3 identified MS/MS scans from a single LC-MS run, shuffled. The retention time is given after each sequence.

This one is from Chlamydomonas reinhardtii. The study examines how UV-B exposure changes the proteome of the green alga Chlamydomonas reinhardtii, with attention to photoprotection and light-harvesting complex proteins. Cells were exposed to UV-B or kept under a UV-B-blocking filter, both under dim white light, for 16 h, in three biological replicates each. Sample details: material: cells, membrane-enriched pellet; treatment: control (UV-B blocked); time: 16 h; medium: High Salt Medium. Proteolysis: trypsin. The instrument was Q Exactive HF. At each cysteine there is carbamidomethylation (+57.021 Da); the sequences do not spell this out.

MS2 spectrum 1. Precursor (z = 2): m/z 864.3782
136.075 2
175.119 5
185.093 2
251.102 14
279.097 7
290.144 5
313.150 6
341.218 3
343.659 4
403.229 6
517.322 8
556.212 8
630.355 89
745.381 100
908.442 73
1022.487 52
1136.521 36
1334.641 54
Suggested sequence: DYDPTNNYN(+0.98)NLLDR (very likely, 95%)
Fragment annotation:
m/z 136.075: imm(Y)
m/z 175.119: y1+
m/z 251.102: a2+
m/z 279.097: b2+
m/z 290.144: y2+
m/z 313.150: int PTN
m/z 341.218: int NLL
m/z 403.229: y3+
m/z 630.355: y5+
m/z 745.381: y6+
m/z 908.442: y7+
m/z 1022.487: y8+
m/z 1136.521: y9+
m/z 1334.641: y11+
tR = 34.2 min

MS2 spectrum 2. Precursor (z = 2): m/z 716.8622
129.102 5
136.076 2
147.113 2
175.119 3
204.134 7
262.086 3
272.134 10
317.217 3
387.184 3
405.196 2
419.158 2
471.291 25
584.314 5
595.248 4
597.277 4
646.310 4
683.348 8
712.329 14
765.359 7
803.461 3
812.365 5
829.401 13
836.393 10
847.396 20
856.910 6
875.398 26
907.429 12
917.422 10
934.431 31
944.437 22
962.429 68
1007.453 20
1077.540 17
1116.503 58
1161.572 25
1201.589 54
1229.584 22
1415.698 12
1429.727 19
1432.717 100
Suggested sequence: RN(+0.98)GTGPAGYSPGIGK (near certain, 99%)
Fragment annotation:
m/z 129.102: y1-H2O+
m/z 136.076: imm(Y)
m/z 147.113: y1+
m/z 204.134: y2+
m/z 272.134: b2+
m/z 317.217: y3+
m/z 471.291: y5+
m/z 712.329: b8+
m/z 875.398: b9+
m/z 934.431: a10+
m/z 962.429: b10+
m/z 1116.503: b12+
m/z 1201.589: a13+
m/z 1229.584: b13+
m/z 1432.717: prec+
tR = 13.1 min

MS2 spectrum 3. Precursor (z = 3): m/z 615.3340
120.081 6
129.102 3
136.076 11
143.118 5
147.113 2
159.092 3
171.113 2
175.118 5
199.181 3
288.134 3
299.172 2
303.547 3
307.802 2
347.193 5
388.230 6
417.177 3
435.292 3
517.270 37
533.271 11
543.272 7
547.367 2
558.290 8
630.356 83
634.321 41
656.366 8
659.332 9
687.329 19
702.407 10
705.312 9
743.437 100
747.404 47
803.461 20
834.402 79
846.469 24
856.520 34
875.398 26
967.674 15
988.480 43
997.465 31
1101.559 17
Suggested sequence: AVGAM(+15.99)KN(+0.98)GELLLLENVR (very likely, 95%)
Fragment annotation:
m/z 143.118: a2+
m/z 171.113: b2+
m/z 175.118: y1+
m/z 299.172: b4+
m/z 388.230: y3+
m/z 517.270: y4+
m/z 630.356: y5+
m/z 743.437: y6+
m/z 856.520: y7+
m/z 875.398: b9+
m/z 988.480: b10+
m/z 1101.559: b11+
tR = 54.1 min